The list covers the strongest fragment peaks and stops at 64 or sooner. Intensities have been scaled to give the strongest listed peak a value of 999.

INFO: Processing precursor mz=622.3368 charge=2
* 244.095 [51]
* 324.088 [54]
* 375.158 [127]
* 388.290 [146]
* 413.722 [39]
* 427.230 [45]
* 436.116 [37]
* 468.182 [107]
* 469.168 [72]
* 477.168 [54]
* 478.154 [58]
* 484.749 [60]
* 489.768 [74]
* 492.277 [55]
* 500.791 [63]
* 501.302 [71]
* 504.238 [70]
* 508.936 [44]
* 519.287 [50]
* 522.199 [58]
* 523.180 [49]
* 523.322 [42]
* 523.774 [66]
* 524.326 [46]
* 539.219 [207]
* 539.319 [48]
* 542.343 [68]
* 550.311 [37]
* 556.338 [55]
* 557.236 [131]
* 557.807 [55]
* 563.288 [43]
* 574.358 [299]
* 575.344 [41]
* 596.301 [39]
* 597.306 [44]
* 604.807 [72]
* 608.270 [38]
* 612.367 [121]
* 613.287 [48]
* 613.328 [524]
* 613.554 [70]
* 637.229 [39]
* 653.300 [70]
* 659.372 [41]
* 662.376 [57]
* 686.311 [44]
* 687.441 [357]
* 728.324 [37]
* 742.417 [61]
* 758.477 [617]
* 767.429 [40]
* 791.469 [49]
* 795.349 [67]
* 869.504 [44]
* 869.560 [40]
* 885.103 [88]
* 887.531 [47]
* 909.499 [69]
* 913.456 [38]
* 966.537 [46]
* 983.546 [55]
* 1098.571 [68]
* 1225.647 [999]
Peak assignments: 244.095 b2, 388.290 y3, 427.230 int(NQAL), 468.182 b4-H2O, 469.168 b4-NH3, 492.277 y9-NH3^2, 500.791 y9^2, 539.219 b5-H2O, 556.338 y5-H2O, 557.236 b5, 557.807 y10^2, 574.358 y5, 613.328 p-H2O^2, 653.300 b6-NH3, 687.441 y6, 758.477 y7, 869.504 y8-NH3, 983.546 y9-NH3
Putative peptide: ENNQALADKLK
How sure: 0.99
Calculated monoisotopic mass: 1242.6568 Da
Precursor error: +1.8 ppm
Cleavages seen: 6 of 10
Taxon: Flavobacterium johnsoniae
Measured neutral mass: 1242.659 Da
Peptide ends: one end was not made by the enzyme

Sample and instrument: Taxonomy: Flavobacterium johnsoniae. The sample: medium: CYE medium. Digestion was done with trypsin. Instrument = timsTOF Pro.